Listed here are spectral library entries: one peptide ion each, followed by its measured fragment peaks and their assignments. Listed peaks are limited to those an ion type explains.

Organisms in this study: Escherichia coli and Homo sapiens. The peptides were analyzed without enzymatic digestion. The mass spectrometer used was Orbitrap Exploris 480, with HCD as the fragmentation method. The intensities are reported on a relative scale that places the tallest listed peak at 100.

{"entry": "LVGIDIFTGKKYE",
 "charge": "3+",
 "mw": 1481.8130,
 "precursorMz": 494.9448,
 "peak_list": {"120.081": [22, "imm F"], "136.076": [15, "imm Y"], "143.118": [38, "internal GI-28"], "171.113": [19, "internal GI"], "185.165": [100, "a2"], "186.124": [12, "internal GK"], "201.123": [20, "internal ID-28"], "213.160": [18, "b2"], "229.118": [8, "internal ID"], "270.183": [5, "b3"], "286.140": [50, "internal GID"], "311.124": [10, "y2"], "385.208": [8, "internal VGID"], "399.226": [7, "internal GIDI"], "415.268": [5, "internal TGKK"], "436.730": [9, "y7^2+"], "439.218": [16, "y3"], "493.271": [9, "y8^2+"], "550.781": [15, "y9^2+"], "567.316": [4, "y4"], "607.331": [5, "y10^2+"], "624.335": [16, "y5"], "635.838": [33, "y11^2+"], "685.379": [10, "y12^2+"], "725.386": [38, "y6"], "854.439": [5, "y7-18"], "872.450": [50, "y7"], "985.535": [13, "y8"], "1100.563": [21, "y9"]}}
How sure: 99%

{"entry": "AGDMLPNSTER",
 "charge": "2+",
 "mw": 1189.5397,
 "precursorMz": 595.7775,
 "peak_list": {"129.066": [3, "b2"], "175.119": [6, "y1"], "217.137": [4, "internal ML-28"], "219.080": [2, "internal DM-28"], "244.093": [24, "b3"], "245.132": [3, "internal ML"], "247.075": [2, "internal DM"], "299.135": [14, "internal PNS"], "304.095": [3, "internal GDM"], "347.139": [4, "a4"], "352.171": [4, "y6^2+"], "375.133": [6, "b4"], "412.220": [4, "internal LPNS"], "460.223": [6, "a5"], "488.215": [3, "b5"], "492.239": [2, "y4"], "606.280": [3, "y5"], "685.326": [2, "y6-18"], "686.310": [4, "y6-17"], "703.338": [100, "y6"], "816.421": [14, "y7"], "947.461": [4, "y8"], "1062.479": [2, "y9"]}}
How sure: 99%